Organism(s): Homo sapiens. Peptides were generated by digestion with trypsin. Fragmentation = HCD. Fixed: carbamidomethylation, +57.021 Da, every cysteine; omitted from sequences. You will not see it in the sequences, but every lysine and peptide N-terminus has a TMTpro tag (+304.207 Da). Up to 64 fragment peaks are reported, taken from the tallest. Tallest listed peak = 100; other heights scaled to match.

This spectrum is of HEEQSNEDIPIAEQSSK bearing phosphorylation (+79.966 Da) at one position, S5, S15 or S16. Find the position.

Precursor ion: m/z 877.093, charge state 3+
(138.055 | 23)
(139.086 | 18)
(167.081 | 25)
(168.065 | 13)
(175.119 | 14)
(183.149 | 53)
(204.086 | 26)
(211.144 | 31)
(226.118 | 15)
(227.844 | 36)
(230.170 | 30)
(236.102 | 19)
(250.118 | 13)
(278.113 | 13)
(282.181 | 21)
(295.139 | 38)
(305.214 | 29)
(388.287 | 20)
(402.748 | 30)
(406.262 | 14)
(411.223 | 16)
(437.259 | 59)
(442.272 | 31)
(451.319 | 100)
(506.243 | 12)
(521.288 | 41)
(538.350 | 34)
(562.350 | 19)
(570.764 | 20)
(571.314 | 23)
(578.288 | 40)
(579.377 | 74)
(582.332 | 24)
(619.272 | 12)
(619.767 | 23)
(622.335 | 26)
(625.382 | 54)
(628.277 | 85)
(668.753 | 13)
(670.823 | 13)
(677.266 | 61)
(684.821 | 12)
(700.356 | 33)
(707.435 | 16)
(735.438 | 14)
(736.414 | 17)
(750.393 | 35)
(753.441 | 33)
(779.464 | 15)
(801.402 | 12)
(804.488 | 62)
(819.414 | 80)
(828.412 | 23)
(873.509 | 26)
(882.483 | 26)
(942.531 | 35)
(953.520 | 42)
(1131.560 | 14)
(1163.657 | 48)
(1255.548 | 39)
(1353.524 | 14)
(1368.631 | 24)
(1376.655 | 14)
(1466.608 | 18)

The ion evidence from y3+ at 625.382, b8++ at 677.266 and y8+ at 1163.657 matches a modified S5 and not a modification on S15. The ions y3+ at 625.382, b8++ at 677.266 and y8+ at 1163.657 fit S5 and not S16. The site is S5, and the peptide is written HEEQS(ph)NEDIPIAEQSSK.

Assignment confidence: very strong, 99%
Matched peaks: y1+ (451.319), y2+ (538.350), y3+ (625.382), y4+ (753.441), y5+ (882.483), y6+ (953.520), y8+ (1163.657), y8++ (582.332), b1+ (442.272), b2+ (571.314), b3+ (700.356), b4+ (828.412), b8+ (1353.524), b8++ (677.266), b9+ (1466.608), y4-NH3+ (736.414), b6-H3PO4++ (506.243), b7-H3PO4++ (570.764), b8-H3PO4+ (1255.548), b8-H3PO4++ (628.277), b8-NH3++ (668.753), b9-H3PO4+ (1368.631), b9-H3PO4++ (684.821), internal IP-CO (183.149), internal IP (211.144), internal PIA (282.181), internal PIAE (411.223), whole tag (305.214)